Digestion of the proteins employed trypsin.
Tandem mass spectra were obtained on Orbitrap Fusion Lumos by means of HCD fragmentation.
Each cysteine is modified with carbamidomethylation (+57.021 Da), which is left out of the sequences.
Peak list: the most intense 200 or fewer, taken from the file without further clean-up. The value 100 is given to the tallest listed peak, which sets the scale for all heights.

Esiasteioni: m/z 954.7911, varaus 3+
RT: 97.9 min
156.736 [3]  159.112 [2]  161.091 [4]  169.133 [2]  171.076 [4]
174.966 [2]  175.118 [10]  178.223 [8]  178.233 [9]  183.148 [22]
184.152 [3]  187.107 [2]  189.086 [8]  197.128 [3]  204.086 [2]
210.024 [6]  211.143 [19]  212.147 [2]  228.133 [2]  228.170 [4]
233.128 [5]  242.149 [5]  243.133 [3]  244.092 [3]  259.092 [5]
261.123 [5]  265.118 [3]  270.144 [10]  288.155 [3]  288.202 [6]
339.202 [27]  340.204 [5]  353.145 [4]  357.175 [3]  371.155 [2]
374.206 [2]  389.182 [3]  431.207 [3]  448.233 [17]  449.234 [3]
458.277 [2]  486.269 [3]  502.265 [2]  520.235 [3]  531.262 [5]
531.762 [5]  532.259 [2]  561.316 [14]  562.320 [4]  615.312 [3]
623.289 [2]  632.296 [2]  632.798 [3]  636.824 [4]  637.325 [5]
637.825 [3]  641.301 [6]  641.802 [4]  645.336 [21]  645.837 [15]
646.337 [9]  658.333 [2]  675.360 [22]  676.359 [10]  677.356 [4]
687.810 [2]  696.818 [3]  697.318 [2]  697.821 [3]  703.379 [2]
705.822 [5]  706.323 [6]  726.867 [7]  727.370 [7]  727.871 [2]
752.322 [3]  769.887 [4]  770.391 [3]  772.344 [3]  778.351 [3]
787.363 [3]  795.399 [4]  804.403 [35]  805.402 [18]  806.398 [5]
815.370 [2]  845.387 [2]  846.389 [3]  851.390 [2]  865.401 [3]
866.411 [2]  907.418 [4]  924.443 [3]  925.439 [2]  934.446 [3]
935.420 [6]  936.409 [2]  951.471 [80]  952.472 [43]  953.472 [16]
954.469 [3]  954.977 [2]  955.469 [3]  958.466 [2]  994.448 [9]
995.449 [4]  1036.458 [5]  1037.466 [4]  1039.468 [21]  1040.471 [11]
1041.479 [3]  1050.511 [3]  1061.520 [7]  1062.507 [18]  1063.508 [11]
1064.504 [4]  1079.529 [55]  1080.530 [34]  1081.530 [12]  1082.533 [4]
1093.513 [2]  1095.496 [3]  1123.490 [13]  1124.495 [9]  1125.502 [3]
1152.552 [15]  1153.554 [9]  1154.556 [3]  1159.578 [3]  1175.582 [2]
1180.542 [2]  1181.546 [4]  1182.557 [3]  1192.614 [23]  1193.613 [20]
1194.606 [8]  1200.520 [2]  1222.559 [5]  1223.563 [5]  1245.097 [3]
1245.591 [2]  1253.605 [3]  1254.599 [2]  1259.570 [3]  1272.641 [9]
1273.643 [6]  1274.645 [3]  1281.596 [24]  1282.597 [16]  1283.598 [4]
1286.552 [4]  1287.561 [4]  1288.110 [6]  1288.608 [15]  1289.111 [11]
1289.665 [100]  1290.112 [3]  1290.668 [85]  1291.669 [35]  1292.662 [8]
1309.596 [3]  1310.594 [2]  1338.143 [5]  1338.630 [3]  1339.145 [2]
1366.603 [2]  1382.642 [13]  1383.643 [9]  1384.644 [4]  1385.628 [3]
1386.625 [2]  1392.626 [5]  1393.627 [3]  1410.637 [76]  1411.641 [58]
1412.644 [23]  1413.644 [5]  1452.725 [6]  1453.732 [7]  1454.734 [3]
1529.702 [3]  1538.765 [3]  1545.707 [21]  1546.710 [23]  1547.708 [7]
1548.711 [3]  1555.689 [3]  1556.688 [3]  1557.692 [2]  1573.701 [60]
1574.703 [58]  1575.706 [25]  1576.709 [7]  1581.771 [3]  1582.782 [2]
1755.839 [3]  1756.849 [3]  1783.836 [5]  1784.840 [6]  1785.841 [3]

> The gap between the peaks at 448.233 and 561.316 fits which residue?
gap=113.083; residue=leucine or isoleucine (L/I); residue mass=113.084

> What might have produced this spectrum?
TSVSTYREDLEEYPLQFENLCLR (confidence 0.99)

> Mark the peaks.
175.118 [y1], 288.202 [y2], 448.233 [y3], 561.316 [y4], 675.360 [y5], 804.403 [y6], 951.471 [y7], 1079.529 [y8], 1192.614 [y9], 1289.665 [y10], 645.336 [y10++], 1452.725 [y11], 726.867 [y11++], 1581.771 [y12], 189.086 [b2], 288.155 [b3], 795.399 [b7], 924.443 [b8], 1039.468 [b9], 520.235 [b9++], 1152.552 [b10], 1281.596 [b11], 641.301 [b11++], 1410.637 [b12], 705.822 [b12++], 1573.701 [b13], 1783.836 [b15], 431.207 [y3-NH3], 658.333 [y5-NH3], 934.446 [y7-NH3], 1061.520 [y8-H2O], 1062.507 [y8-NH3], 531.262 [y8-H2O++], 1175.582 [y9-NH3], 1272.641 [y10-NH3], 636.824 [y10-NH3++], 171.076 [b2-H2O], 270.144 [b3-H2O], 357.175 [b4-H2O], 907.418 [b8-NH3], 632.296 [b11-H2O++], 1392.626 [b12-H2O], 696.818 [b12-H2O++], 1555.689 [b13-H2O], 778.351 [b13-H2O++], 161.091 [a2], 1253.605 [a11], 1382.642 [a12], 1545.707 [a13], 1755.839 [a15], 159.112 [int SV-CO], 183.148 [int PL-CO], 187.107 [int SV], 211.143 [int PL], 228.133 [int NL], 233.128 [int YP-CO], 242.149 [int LQ], 243.133 [int LE], 244.092 [int EN], 259.092 [int EE], 261.123 [int YP], 265.118 [int TY], 339.202 [int PLQ], 374.206 [int YPL], 486.269 [int PLQF], 502.265 [int YPLQ], 615.312 [int PLQFE], 184.152 [int PL-CO 13C], 212.147 [int PL 13C], 340.204 [int PLQ 13C], 449.234 [y3 13C], 531.762 [y8-H2O++ 13C], 532.259 [y8-H2O++ 13C2], 562.320 [y4 13C], 632.798 [b11-H2O++ 13C], 637.325 [y10-NH3++ 13C], 637.825 [y10-NH3++ 13C2], 641.802 [b11++ 13C], 645.837 [y10++ 13C], 646.337 [y10++ 13C2], 676.359 [y5 13C], 677.356 [y5 13C2], 697.318 [b12-H2O++ 13C], 697.821 [b12-H2O++ 13C2], 706.323 [b12++ 13C], 727.370 [y11++ 13C], 727.871 [y11++ 13C2], 805.402 [y6 13C], 925.439 [b8 13C], 952.472 [y7 13C], 953.472 [y7 13C2], 954.469 [y7 13C3], 1040.471 [b9 13C], 1041.479 [b9 13C2], 1063.508 [y8-NH3 13C], 1064.504 [y8-NH3 13C2], 1080.530 [y8 13C], 1081.530 [y8 13C2], 1082.533 [y8 13C3], 1153.554 [b10 13C], 1154.556 [b10 13C2], 1193.613 [y9 13C], 1254.599 [a11 13C], 1273.643 [y10-NH3 13C], 1274.645 [y10-NH3 13C2], 1282.597 [b11 13C], 1283.598 [b11 13C2], 1290.668 [y10 13C], 1291.669 [y10 13C2], 1292.662 [y10 13C3], 1383.643 [a12 13C], 1384.644 [a12 13C2], 1393.627 [b12-H2O 13C], 1411.641 [b12 13C], 1412.644 [b12 13C2], 1413.644 [b12 13C3], 1453.732 [y11 13C], 1454.734 [y11 13C2], 1546.710 [a13 13C], 1547.708 [a13 13C2], 1548.711 [a13 13C3], 1556.688 [b13-H2O 13C], 1557.692 [b13-H2O 13C2], 1574.703 [b13 13C], 1575.706 [b13 13C2], 1576.709 [b13 13C3], 1582.782 [y12 13C], 1756.849 [a15 13C], 1784.840 [b15 13C], 1785.841 [b15 13C2]